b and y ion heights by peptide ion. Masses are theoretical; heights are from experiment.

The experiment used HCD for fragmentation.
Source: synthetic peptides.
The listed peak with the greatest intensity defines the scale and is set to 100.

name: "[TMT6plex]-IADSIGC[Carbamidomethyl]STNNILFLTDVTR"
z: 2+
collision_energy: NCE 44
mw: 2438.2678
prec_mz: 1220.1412
ms2:
- mz: 175.119
  intensity: 42.0
  annotation: "y1"
- mz: 276.167
  intensity: 10.0
  annotation: "y2"
- mz: 343.254
  intensity: 45.0
  annotation: "b1"
- mz: 375.235
  intensity: 57.0
  annotation: "y3"
- mz: 414.291
  intensity: 21.0
  annotation: "b2"
- mz: 490.262
  intensity: 7.0
  annotation: "y4"
- mz: 529.318
  intensity: 100.0
  annotation: "b3"
- mz: 591.310
  intensity: 8.0
  annotation: "y5"
- mz: 616.350
  intensity: 42.0
  annotation: "b4"
- mz: 704.394
  intensity: 5.0
  annotation: "y6"
- mz: 729.434
  intensity: 16.0
  annotation: "b5"
- mz: 786.456
  intensity: 18.0
  annotation: "b6"
- mz: 851.462
  intensity: 7.0
  annotation: "y7"
- mz: 946.487
  intensity: 10.0
  annotation: "b7"
- mz: 964.546
  intensity: 8.0
  annotation: "y8"
- mz: 1033.519
  intensity: 6.0
  annotation: "b8"
- mz: 1077.630
  intensity: 5.0
  annotation: "y9"
- mz: 1134.566
  intensity: 2.0
  annotation: "b9"
- mz: 1191.673
  intensity: 4.0
  annotation: "y10"
- mz: 1248.609
  intensity: 5.0
  annotation: "b10"
- mz: 1305.716
  intensity: 3.0
  annotation: "y11"
- mz: 1362.652
  intensity: 7.0
  annotation: "b11"
- mz: 1493.796
  intensity: 2.0
  annotation: "y13"
- mz: 1910.964
  intensity: 2.0
  annotation: "y17"

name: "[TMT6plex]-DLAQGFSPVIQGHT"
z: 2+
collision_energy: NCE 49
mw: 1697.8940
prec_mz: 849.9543
ms2:
- mz: 257.124
  intensity: 16.0
  annotation: "y2"
- mz: 314.146
  intensity: 5.0
  annotation: "y3"
- mz: 345.197
  intensity: 100.0
  annotation: "b1"
- mz: 458.281
  intensity: 59.0
  annotation: "b2"
- mz: 529.318
  intensity: 55.0
  annotation: "b3"
- mz: 657.377
  intensity: 38.0
  annotation: "b4"
- mz: 714.398
  intensity: 46.0
  annotation: "b5"
- mz: 861.467
  intensity: 12.0
  annotation: "b6"
- mz: 948.499
  intensity: 9.0
  annotation: "b7"
- mz: 1045.552
  intensity: 1.0
  annotation: "b8"

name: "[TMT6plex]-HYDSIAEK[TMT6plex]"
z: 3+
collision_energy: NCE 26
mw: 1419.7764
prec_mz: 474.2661
ms2:
- mz: 265.650
  intensity: 48.0
  annotation: "b2^2"
- mz: 323.163
  intensity: 49.0
  annotation: "b3^2"
- mz: 366.679
  intensity: 54.0
  annotation: "b4^2"
- mz: 376.276
  intensity: 35.0
  annotation: "y1"
- mz: 423.221
  intensity: 66.0
  annotation: "b5^2"
- mz: 458.740
  intensity: 27.0
  annotation: "b6^2"
- mz: 505.318
  intensity: 45.0
  annotation: "y2"
- mz: 523.261
  intensity: 21.0
  annotation: "b7^2"
- mz: 530.292
  intensity: 7.0
  annotation: "b2"
- mz: 576.355
  intensity: 100.0
  annotation: "y3"
- mz: 689.440
  intensity: 22.0
  annotation: "y4"
- mz: 732.351
  intensity: 7.0
  annotation: "b4"
- mz: 776.472
  intensity: 23.0
  annotation: "y5"
- mz: 891.498
  intensity: 29.0
  annotation: "y6"

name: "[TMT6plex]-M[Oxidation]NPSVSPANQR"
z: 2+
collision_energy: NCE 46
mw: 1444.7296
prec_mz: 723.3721
ms2:
- mz: 175.119
  intensity: 98.0
  annotation: "y1"
- mz: 303.178
  intensity: 24.0
  annotation: "y2"
- mz: 377.206
  intensity: 21.0
  annotation: "b1"
- mz: 417.220
  intensity: 14.0
  annotation: "y3"
- mz: 488.258
  intensity: 8.0
  annotation: "y4"
- mz: 491.249
  intensity: 22.0
  annotation: "b2"
- mz: 585.310
  intensity: 81.0
  annotation: "y5"
- mz: 672.342
  intensity: 48.0
  annotation: "y6"
- mz: 675.333
  intensity: 9.0
  annotation: "b4"
- mz: 771.411
  intensity: 37.0
  annotation: "y7"
- mz: 774.402
  intensity: 5.0
  annotation: "b5"
- mz: 858.443
  intensity: 22.0
  annotation: "y8"
- mz: 861.434
  intensity: 7.0
  annotation: "b6"
- mz: 955.496
  intensity: 100.0
  annotation: "y9"
- mz: 1069.538
  intensity: 49.0
  annotation: "y10"

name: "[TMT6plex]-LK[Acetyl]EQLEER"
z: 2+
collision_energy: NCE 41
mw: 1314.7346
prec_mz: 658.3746
ms2:
- mz: 175.119
  intensity: 100.0
  annotation: "y1"
- mz: 304.162
  intensity: 79.0
  annotation: "y2"
- mz: 343.254
  intensity: 33.0
  annotation: "b1"
- mz: 385.734
  intensity: 3.0
  annotation: "b4^2"
- mz: 433.204
  intensity: 5.0
  annotation: "y3"
- mz: 442.276
  intensity: 1.0
  annotation: "b5^2"
- mz: 513.360
  intensity: 40.0
  annotation: "b2"
- mz: 546.288
  intensity: 6.0
  annotation: "y4"
- mz: 642.402
  intensity: 39.0
  annotation: "b3"
- mz: 674.347
  intensity: 12.0
  annotation: "y5"
- mz: 770.461
  intensity: 35.0
  annotation: "b4"
- mz: 803.389
  intensity: 6.0
  annotation: "y6"
- mz: 883.545
  intensity: 9.0
  annotation: "b5"
- mz: 973.495
  intensity: 10.0
  annotation: "y7"
- mz: 1012.588
  intensity: 7.0
  annotation: "b6"

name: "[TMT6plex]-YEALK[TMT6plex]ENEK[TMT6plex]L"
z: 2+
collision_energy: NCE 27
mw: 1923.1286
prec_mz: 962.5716
ms2:
- mz: 393.234
  intensity: 10.0
  annotation: "b1"
- mz: 489.360
  intensity: 37.0
  annotation: "y2"
- mz: 522.276
  intensity: 22.0
  annotation: "b2"
- mz: 593.313
  intensity: 11.0
  annotation: "b3"
- mz: 596.853
  intensity: 9.0
  annotation: "b6^2"
- mz: 618.402
  intensity: 9.0
  annotation: "y3"
- mz: 666.419
  intensity: 8.0
  annotation: "y7^2"
- mz: 701.937
  intensity: 27.0
  annotation: "y8^2"
- mz: 706.397
  intensity: 18.0
  annotation: "b4"
- mz: 718.395
  intensity: 13.0
  annotation: "b8^2"
- mz: 732.445
  intensity: 21.0
  annotation: "y4"
- mz: 766.458
  intensity: 11.0
  annotation: "y9^2"
- mz: 861.488
  intensity: 24.0
  annotation: "y5"
- mz: 897.024
  intensity: 100.0
  annotation: "b9^2"
- mz: 1063.655
  intensity: 12.0
  annotation: "b5"
- mz: 1192.698
  intensity: 15.0
  annotation: "b6"
- mz: 1218.746
  intensity: 17.0
  annotation: "y6"
- mz: 1402.867
  intensity: 16.0
  annotation: "y8"
- mz: 1435.783
  intensity: 15.0
  annotation: "b8"
- mz: 1531.910
  intensity: 9.0
  annotation: "y9"

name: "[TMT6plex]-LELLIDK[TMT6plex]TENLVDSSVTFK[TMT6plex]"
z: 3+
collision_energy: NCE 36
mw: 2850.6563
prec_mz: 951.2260
ms2:
- mz: 343.254
  intensity: 50.0
  annotation: "b1"
- mz: 376.276
  intensity: 85.0
  annotation: "y1"
- mz: 472.297
  intensity: 85.0
  annotation: "b2"
- mz: 523.344
  intensity: 56.0
  annotation: "y2"
- mz: 585.381
  intensity: 59.0
  annotation: "b3"
- mz: 624.392
  intensity: 86.0
  annotation: "y3"
- mz: 642.421
  intensity: 24.0
  annotation: "b7^2"
- mz: 692.944
  intensity: 22.0
  annotation: "b8^2"
- mz: 698.465
  intensity: 64.0
  annotation: "b4"
- mz: 723.460
  intensity: 24.0
  annotation: "y4"
- mz: 757.466
  intensity: 56.0
  annotation: "b9^2"
- mz: 810.492
  intensity: 26.0
  annotation: "y5"
- mz: 811.549
  intensity: 30.0
  annotation: "b5"
- mz: 814.487
  intensity: 99.0
  annotation: "b10^2"
- mz: 871.029
  intensity: 72.0
  annotation: "b11^2"
- mz: 897.524
  intensity: 92.0
  annotation: "y6"
- mz: 920.563
  intensity: 44.0
  annotation: "b12^2"
- mz: 926.576
  intensity: 78.0
  annotation: "b6"
- mz: 963.551
  intensity: 77.0
  annotation: "y13^2"
- mz: 978.077
  intensity: 100.0
  annotation: "b13^2"
- mz: 1012.551
  intensity: 76.0
  annotation: "y7"
- mz: 1021.065
  intensity: 26.0
  annotation: "y14^2"
- mz: 1021.593
  intensity: 30.0
  annotation: "b14^2"
- mz: 1065.109
  intensity: 21.0
  annotation: "b15^2"
- mz: 1077.607
  intensity: 23.0
  annotation: "y15^2"
- mz: 1111.620
  intensity: 44.0
  annotation: "y8"
- mz: 1114.643
  intensity: 14.0
  annotation: "b16^2"
- mz: 1134.149
  intensity: 15.0
  annotation: "y16^2"
- mz: 1165.167
  intensity: 14.0
  annotation: "b17^2"
- mz: 1190.691
  intensity: 18.0
  annotation: "y17^2"
- mz: 1224.704
  intensity: 16.0
  annotation: "y9"
- mz: 1255.212
  intensity: 24.0
  annotation: "y18^2"
- mz: 1338.747
  intensity: 40.0
  annotation: "y10"
- mz: 1467.789
  intensity: 8.0
  annotation: "y11"
- mz: 1568.837
  intensity: 7.0
  annotation: "y12"

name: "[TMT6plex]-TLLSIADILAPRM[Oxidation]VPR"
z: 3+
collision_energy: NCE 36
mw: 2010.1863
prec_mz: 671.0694
ms2:
- mz: 175.119
  intensity: 11.1
  annotation: "y1"
- mz: 272.172
  intensity: 8.9
  annotation: "y2"
- mz: 331.218
  intensity: 14.4
  annotation: "b1"
- mz: 371.240
  intensity: 4.4
  annotation: "y3"
- mz: 386.218
  intensity: 2.2
  annotation: "y6^2"
- mz: 421.737
  intensity: 1.1
  annotation: "y7^2"
- mz: 444.302
  intensity: 16.7
  annotation: "b2"
- mz: 478.279
  intensity: 2.2
  annotation: "y8^2"
- mz: 518.276
  intensity: 1.1
  annotation: "y4"
- mz: 534.821
  intensity: 50.0
  annotation: "y9^2"
- mz: 557.386
  intensity: 21.1
  annotation: "b3"
- mz: 592.334
  intensity: 1.1
  annotation: "y10^2"
- mz: 644.418
  intensity: 31.1
  annotation: "b4"
- mz: 684.395
  intensity: 2.2
  annotation: "y12^2"
- mz: 727.911
  intensity: 4.4
  annotation: "y13^2"
- mz: 747.466
  intensity: 4.4
  annotation: "b12^2"
- mz: 757.502
  intensity: 12.2
  annotation: "b5"
- mz: 771.429
  intensity: 2.2
  annotation: "y6"
- mz: 784.453
  intensity: 4.4
  annotation: "y14^2"
- mz: 820.984
  intensity: 2.2
  annotation: "b13^2"
- mz: 828.539
  intensity: 8.9
  annotation: "b6"
- mz: 840.995
  intensity: 5.6
  annotation: "y15^2"
- mz: 842.466
  intensity: 1.1
  annotation: "y7"
- mz: 870.518
  intensity: 4.4
  annotation: "b14^2"
- mz: 919.045
  intensity: 2.2
  annotation: "b15^2"
- mz: 943.566
  intensity: 100.0
  annotation: "b7"
- mz: 1056.650
  intensity: 14.4
  annotation: "b8"
- mz: 1169.734
  intensity: 4.4
  annotation: "b9"
- mz: 1240.771
  intensity: 4.4
  annotation: "b10"

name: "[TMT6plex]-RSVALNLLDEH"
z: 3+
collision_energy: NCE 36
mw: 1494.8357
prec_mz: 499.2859
ms2:
- mz: 156.077
  intensity: 100.0
  annotation: "y1"
- mz: 193.639
  intensity: 3.0
  annotation: "b1^2"
- mz: 237.155
  intensity: 4.0
  annotation: "b2^2"
- mz: 285.119
  intensity: 17.0
  annotation: "y2"
- mz: 286.690
  intensity: 3.0
  annotation: "b3^2"
- mz: 322.208
  intensity: 8.0
  annotation: "b4^2"
- mz: 378.750
  intensity: 8.0
  annotation: "b5^2"
- mz: 386.271
  intensity: 2.0
  annotation: "b1"
- mz: 400.146
  intensity: 8.0
  annotation: "y3"
- mz: 435.772
  intensity: 67.0
  annotation: "b6^2"
- mz: 492.314
  intensity: 41.0
  annotation: "b7^2"
- mz: 513.230
  intensity: 5.0
  annotation: "y4"
- mz: 548.856
  intensity: 10.0
  annotation: "b8^2"
- mz: 572.372
  intensity: 2.0
  annotation: "b3"
- mz: 606.369
  intensity: 77.0
  annotation: "b9^2"
- mz: 643.409
  intensity: 6.0
  annotation: "b4"
- mz: 670.890
  intensity: 9.0
  annotation: "b10^2"
- mz: 740.357
  intensity: 1.0
  annotation: "y6"
- mz: 756.493
  intensity: 4.0
  annotation: "b5"
- mz: 870.536
  intensity: 16.0
  annotation: "b6"
- mz: 983.620
  intensity: 5.0
  annotation: "b7"
- mz: 1211.731
  intensity: 1.0
  annotation: "b9"

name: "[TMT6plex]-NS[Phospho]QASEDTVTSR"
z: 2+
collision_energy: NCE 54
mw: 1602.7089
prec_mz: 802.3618
ms2:
- mz: 175.119
  intensity: 100.0
  annotation: "y1"
- mz: 262.151
  intensity: 29.0
  annotation: "y2"
- mz: 344.213
  intensity: 75.0
  annotation: "b1"
- mz: 363.199
  intensity: 15.0
  annotation: "y3"
- mz: 462.267
  intensity: 11.0
  annotation: "y4"
- mz: 511.211
  intensity: 3.0
  annotation: "b2"
- mz: 563.315
  intensity: 37.0
  annotation: "y5"
- mz: 678.342
  intensity: 5.0
  annotation: "y6"

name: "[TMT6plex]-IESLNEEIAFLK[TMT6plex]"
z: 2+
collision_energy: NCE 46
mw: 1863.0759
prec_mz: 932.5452
ms2:
- mz: 343.254
  intensity: 74.0
  annotation: "b1"
- mz: 376.276
  intensity: 64.0
  annotation: "y1"
- mz: 472.297
  intensity: 100.0
  annotation: "b2"
- mz: 489.360
  intensity: 26.0
  annotation: "y2"
- mz: 559.329
  intensity: 69.0
  annotation: "b3"
- mz: 636.428
  intensity: 13.0
  annotation: "y3"
- mz: 672.413
  intensity: 25.0
  annotation: "b4"
- mz: 707.465
  intensity: 11.0
  annotation: "y4"
- mz: 786.456
  intensity: 28.0
  annotation: "b5"
- mz: 820.549
  intensity: 3.0
  annotation: "y5"
- mz: 915.498
  intensity: 22.0
  annotation: "b6"
- mz: 1044.541
  intensity: 20.0
  annotation: "b7"
- mz: 1157.625
  intensity: 3.0
  annotation: "b8"
- mz: 1228.662
  intensity: 1.0
  annotation: "b9"

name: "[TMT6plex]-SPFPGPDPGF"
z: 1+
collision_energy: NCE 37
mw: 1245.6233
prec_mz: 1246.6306
ms2:
- mz: 166.086
  intensity: 1.0
  annotation: "y1"
- mz: 223.108
  intensity: 3.0
  annotation: "y2"
- mz: 317.202
  intensity: 86.0
  annotation: "b1"
- mz: 320.160
  intensity: 94.0
  annotation: "y3"
- mz: 414.255
  intensity: 14.0
  annotation: "b2"
- mz: 435.187
  intensity: 8.0
  annotation: "y4"
- mz: 532.240
  intensity: 12.0
  annotation: "y5"
- mz: 561.323
  intensity: 100.0
  annotation: "b3"
- mz: 589.262
  intensity: 11.0
  annotation: "y6"
- mz: 658.376
  intensity: 4.0
  annotation: "b4"
- mz: 686.314
  intensity: 59.0
  annotation: "y7"
- mz: 715.398
  intensity: 23.0
  annotation: "b5"
- mz: 833.383
  intensity: 8.0
  annotation: "y8"
- mz: 927.477
  intensity: 32.0
  annotation: "b7"
- mz: 930.436
  intensity: 2.0
  annotation: "y9"